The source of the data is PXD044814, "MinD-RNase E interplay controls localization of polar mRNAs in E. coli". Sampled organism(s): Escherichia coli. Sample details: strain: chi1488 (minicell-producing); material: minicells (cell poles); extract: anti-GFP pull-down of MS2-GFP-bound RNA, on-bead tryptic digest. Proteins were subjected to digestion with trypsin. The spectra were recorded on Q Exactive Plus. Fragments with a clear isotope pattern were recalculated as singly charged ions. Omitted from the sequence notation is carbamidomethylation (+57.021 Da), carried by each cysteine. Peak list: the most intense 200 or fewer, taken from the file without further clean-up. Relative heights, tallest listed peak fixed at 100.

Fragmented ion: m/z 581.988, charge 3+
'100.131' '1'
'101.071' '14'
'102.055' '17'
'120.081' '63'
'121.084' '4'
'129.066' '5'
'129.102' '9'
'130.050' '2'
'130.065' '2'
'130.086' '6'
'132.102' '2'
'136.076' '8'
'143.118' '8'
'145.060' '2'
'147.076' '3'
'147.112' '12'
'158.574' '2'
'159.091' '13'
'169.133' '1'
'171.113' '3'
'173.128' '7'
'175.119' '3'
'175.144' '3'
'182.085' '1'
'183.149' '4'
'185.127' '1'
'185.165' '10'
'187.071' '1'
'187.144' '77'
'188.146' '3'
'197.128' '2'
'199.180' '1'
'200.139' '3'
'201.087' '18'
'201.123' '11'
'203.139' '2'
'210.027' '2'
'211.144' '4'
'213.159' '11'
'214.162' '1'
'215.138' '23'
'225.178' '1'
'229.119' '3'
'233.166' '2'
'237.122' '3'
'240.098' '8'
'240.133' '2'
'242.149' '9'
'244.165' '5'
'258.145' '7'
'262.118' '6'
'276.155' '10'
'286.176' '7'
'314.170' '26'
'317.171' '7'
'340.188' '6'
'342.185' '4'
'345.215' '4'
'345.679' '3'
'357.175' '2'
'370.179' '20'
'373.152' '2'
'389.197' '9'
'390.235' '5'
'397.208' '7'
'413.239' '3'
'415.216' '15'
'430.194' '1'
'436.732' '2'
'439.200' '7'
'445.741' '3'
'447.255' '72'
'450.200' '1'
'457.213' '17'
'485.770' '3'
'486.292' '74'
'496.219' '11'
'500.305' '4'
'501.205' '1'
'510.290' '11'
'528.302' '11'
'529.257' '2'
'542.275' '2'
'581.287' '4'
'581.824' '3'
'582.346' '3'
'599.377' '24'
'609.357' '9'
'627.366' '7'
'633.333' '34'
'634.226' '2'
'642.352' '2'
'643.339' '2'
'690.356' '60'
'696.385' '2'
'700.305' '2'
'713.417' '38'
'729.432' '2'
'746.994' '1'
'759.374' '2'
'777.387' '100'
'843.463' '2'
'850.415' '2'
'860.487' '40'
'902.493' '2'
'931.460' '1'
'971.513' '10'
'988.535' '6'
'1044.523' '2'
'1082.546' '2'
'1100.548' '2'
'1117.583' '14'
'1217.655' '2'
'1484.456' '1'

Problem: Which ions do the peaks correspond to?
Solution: 147.112 y1 +K | 276.155 y2 +E | 486.292 y4 +PI | 599.377 y5 +L | 713.417 y6 +N | 860.487 y7 +F | 988.535 y8 +Q | 1117.583 y9 +E | 215.138 b2 +TI | 286.176 b3 +A | 415.216 b4 +E | 528.302 b5 +L | 627.366 b6 +V | 129.102 y1-H2O | 130.086 y1-NH3 | 258.145 y2-H2O | 130.065 y2-NH3 2+ | 696.385 y6-NH3 | 843.463 y7-NH3 | 971.513 y8-NH3 | 485.770 y8-H2O 2+ | 1100.548 y9-NH3 | 197.128 b2-H2O | 397.208 b4-H2O | 510.290 b5-H2O | 609.357 b6-H2O | 187.144 a2 | 500.305 a5 | 183.149 int LP-CO | 185.127 int IA | 185.165 int LV-CO | 201.087 int AE | 201.123 int VE-CO | 211.144 int LP | 213.159 int LV | 229.119 int VE | 262.118 int FN | 314.170 int IAE | 340.188 int PIE | 357.175 int VEQ | 413.239 int AELV | 101.071 Imm-Q | 102.055 Imm-E | 120.081 Imm-F | 121.084 Imm-F 13C | 188.146 a2 13C | 214.162 int LV 13C

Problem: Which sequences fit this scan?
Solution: TIAELVEQFNLPIEK 99%

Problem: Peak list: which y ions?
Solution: y1, y2, y4, y5, y6, y7, y8 and y9.

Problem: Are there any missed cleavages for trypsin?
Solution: No missed sites.

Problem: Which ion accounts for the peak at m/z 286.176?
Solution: The peak at m/z 286.176 comes from b3, that is, the first 3 residues (TIA), charge 1+.

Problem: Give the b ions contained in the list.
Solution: b2, b3, b4, b5 and b6.